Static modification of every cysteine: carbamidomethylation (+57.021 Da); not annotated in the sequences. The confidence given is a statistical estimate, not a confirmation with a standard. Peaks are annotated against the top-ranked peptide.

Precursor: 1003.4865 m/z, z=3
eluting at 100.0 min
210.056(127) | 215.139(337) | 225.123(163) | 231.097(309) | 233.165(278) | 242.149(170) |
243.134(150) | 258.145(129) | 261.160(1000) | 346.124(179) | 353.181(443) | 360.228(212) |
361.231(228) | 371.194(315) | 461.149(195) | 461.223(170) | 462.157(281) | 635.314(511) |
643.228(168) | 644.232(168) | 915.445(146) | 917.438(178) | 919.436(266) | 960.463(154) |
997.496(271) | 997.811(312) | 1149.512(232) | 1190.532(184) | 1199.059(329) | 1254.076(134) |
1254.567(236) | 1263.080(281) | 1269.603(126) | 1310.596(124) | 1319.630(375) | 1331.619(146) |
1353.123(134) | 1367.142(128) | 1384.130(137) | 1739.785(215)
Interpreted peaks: 215.139 = a2 | 225.123 = b2-18 | 242.149 = int. LQ | 243.134 = b2 | 258.145 = y2-18 | 353.181 = b3-18 | 371.194 = b3 | 635.314 = y10^2+ | 960.463 = y24^3+ | 997.496 = parent-18^3+ | 997.811 = parent-17^3+ | 1149.512 = y19^2+ | 1190.532 = y20-17^2+ | 1199.059 = y20^2+ | 1254.076 = y21-18^2+ | 1254.567 = y21-17^2+ | 1263.080 = y21^2+ | 1269.603 = y10 | 1319.630 = y22^2+ | 1331.619 = b22^2+ | 1367.142 = b23^2+ | 1739.785 = b15
Proposed peptides:
- ELQLQVEEEQRNGADTREQFFNAEK, strong
Modifications: none
Formula: C127H198N38O47
Bonds covered: 9 of 24
From protein: Myosin-4 (unc-54, P02566)
Position in protein: 1661-1685

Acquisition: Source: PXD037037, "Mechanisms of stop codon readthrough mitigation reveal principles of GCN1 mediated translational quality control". The study's record names Caenorhabditis elegans and Homo sapiens. Digestion: trypsin. These are HCD spectra acquired on Q Exactive HF.